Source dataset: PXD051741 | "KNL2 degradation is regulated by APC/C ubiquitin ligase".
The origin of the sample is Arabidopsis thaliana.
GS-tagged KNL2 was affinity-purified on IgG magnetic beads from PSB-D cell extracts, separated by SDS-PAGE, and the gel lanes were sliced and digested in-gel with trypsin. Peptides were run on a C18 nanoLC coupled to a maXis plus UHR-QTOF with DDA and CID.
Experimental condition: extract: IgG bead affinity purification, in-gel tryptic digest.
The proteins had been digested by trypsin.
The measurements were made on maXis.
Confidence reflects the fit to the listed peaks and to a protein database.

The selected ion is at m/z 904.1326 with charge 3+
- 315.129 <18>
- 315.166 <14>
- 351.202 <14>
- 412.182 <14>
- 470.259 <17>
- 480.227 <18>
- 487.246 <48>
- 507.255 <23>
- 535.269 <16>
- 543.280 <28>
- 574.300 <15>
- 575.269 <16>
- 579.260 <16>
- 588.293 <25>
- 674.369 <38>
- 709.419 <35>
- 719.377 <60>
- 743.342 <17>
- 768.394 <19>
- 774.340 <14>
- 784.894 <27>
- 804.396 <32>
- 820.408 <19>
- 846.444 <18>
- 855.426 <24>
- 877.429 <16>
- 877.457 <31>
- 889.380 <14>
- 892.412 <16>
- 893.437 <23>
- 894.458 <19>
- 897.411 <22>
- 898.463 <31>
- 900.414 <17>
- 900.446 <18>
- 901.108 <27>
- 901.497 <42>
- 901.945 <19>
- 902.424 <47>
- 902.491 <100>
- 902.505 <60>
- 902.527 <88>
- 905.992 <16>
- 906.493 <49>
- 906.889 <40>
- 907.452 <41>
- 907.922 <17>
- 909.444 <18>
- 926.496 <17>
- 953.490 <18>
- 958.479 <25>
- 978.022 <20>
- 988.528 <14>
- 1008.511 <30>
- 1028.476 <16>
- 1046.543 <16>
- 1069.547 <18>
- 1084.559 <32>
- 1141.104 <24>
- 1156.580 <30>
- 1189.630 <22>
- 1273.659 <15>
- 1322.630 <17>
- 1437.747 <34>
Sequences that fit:
1. SSTGPISQTVLAMPALSPTMSHGNVVK (prob. 90%)
Modified residues: none; Chemical formula: C116H196N32O38S2; Theoretical neutral mass: 2709.3830 Da; Mass error: -2.6 ppm; Share of listed intensity explained: 25%; Peptide ends: one end was not made by the enzyme
Ion assignments: 1069.547 is y10 | 535.269 is y10^2 | 1156.580 is y11 | 1437.747 is y14 | 719.377 is y14^2 | 784.894 is y15^2 | 820.408 is y16^2 | 926.496 is y18^2 | 1084.559 is y21^2 | 1141.104 is y22^2 | 1189.630 is y23^2 | 543.280 is b6 | 958.479 is b10 | 1273.659 is b13 | 315.129 is b4-18 | 412.182 is b5-18 | 898.463 is precursor-17^3